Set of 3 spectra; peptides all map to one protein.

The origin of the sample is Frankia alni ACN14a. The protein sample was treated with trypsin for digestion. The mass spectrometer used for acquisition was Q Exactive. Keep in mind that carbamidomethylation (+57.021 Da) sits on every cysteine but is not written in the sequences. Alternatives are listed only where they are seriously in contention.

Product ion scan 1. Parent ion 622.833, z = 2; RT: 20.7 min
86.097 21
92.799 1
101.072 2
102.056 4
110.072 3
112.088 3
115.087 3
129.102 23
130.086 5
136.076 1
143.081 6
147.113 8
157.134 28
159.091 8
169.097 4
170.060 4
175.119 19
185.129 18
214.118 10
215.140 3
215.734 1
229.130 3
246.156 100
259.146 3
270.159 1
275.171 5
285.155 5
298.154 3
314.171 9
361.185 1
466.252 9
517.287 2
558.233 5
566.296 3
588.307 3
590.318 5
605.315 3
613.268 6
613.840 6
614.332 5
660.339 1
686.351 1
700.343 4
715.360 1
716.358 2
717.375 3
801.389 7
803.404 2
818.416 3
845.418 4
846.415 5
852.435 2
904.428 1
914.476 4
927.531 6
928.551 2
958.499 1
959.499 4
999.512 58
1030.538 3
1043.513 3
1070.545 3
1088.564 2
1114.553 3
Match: LAELTAERDAR (prob. 99%)
Fragment assignments:
86.097  L/I immonium
102.056  E immonium
112.088  R-NH3 immonium
157.134  a2+
175.119  y1+
185.129  b2+
215.140  int. LT
229.130  y2-NH3+
246.156  y2+
314.171  b3+
361.185  y3+
466.252  y8++
517.287  y4+
566.296  y10++
613.840  parent-H2O++
614.332  parent-NH3++
700.343  y6-NH3+
717.375  y6+
801.389  y7-NH3+
818.416  y7+
914.476  y8-NH3+
999.512  b9+
1043.513  y9-NH3+
1070.545  b10+
1114.553  y10-NH3+

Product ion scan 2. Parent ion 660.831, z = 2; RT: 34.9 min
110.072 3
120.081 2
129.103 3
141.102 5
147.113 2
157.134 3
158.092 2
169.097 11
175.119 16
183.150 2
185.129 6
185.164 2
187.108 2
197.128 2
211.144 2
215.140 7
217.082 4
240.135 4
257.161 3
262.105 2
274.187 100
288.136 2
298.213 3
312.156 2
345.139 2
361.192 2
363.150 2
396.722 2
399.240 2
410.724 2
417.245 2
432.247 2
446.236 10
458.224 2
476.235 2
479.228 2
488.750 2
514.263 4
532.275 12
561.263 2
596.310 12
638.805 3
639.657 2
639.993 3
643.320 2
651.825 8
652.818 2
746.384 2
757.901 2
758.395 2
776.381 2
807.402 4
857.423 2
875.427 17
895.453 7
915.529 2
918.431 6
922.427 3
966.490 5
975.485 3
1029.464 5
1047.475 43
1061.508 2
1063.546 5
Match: EIRDFVDGDVR (prob. 99%)
Fragment assignments:
120.081  F immonium
158.092  y1-NH3+
175.119  y1+
215.140  a2+
257.161  y2-NH3+
274.187  y2+
399.240  b3+
446.236  y4+
514.263  b4+
561.263  y5+
596.310  y10++
643.320  b5-H2O+
651.825  parent-H2O++
807.402  y7+
857.423  b7-H2O+
875.427  b7+
922.427  y8+
1029.464  b9-H2O+
1047.475  b9+
1061.508  y9-NH3+

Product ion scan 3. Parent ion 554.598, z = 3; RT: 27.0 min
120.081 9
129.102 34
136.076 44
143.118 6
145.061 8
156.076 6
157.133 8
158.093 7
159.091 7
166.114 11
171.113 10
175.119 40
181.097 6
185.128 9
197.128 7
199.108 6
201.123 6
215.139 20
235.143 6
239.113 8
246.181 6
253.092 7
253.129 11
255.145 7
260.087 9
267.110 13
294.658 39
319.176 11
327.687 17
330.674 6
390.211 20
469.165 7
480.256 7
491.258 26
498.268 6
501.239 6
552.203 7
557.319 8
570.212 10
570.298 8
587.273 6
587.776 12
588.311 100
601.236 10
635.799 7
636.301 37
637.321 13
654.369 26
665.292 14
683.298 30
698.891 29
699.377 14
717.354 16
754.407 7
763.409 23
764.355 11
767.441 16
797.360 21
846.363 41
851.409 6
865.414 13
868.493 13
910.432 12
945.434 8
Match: SEHDTLYVEPTASGR (prob. 99%)
Fragment assignments:
136.076  Y immonium
145.061  int. SG
158.093  y1-NH3+
171.113  int. PT-CO
175.119  y1+
181.097  int. PT-H2O
197.128  int. TL-H2O
199.108  int. PT
215.139  int. TL
253.092  int. HD
294.658  y6++
319.176  y3+
390.211  y4+
469.165  b4+
491.258  y5+
552.203  b5-H2O+
570.212  b5+
570.298  y6-H2O+
588.311  y6+
665.292  b6-H2O+
683.298  b6+
717.354  y7+
846.363  b7+
945.434  b8+
Probably co-isolated: HENYGPVIVPPERR (3+, m/z 554.96): b2+ 267.110, y4+ 557.319, b5+ 601.236, y5+ 654.369, b7+ 797.360

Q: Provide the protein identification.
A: Phenylalanine--tRNA ligase alpha subunit (pheS, Q0RFA3).

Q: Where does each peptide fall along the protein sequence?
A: LAELTAERDAR (93-103), SEHDTLYVEPTASGR (171-185), EIRDFVDGDVR (348-358).

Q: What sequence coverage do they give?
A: The peptides cover 37 of the 367 residues, i.e. 10%.